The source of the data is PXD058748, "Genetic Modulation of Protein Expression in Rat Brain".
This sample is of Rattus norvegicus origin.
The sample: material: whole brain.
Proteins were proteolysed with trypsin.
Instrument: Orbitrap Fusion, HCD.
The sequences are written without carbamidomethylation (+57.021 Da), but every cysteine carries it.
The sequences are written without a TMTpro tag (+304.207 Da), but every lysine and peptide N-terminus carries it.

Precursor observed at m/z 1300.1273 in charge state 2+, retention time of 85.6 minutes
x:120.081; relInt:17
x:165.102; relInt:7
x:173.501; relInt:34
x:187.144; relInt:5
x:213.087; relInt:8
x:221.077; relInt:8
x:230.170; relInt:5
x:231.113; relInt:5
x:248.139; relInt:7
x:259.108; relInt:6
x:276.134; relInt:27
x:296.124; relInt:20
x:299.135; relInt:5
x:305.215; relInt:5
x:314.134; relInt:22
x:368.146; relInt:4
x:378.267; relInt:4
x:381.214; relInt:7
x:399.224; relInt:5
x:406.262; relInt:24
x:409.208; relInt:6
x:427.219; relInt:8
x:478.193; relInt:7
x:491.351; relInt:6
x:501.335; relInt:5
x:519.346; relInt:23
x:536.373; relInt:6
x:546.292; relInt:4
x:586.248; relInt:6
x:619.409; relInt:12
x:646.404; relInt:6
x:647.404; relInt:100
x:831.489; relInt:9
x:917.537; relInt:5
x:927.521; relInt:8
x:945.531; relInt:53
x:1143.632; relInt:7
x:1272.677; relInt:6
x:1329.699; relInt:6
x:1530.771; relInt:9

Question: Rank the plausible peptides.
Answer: TLQPSNPTEGSNPDTLFQFSD (0.99)

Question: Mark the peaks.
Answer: b3 (647.404), b6 (945.531), FQ internal (276.134), b1 (406.262), b2 (519.346), PDT internal (314.134), PDT-18 internal (296.124), imm. F (120.081), a3 (619.409), b5 (831.489), b12 (1530.771), PD internal (213.087), PDTL internal (427.219), b6-18 (927.521), y2 (221.077), y4-18 (478.193), FQ-28 internal (248.139), b8 (1143.632), b9 (1272.677), a2 (491.351), PTEGSN internal (586.248), b10 (1329.699), b2-18 (501.335), a6 (917.537), cleaved tag (305.215), PSN internal (299.135), y3 (368.146), a1 (378.267)

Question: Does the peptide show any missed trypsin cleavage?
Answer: The peptide contains none.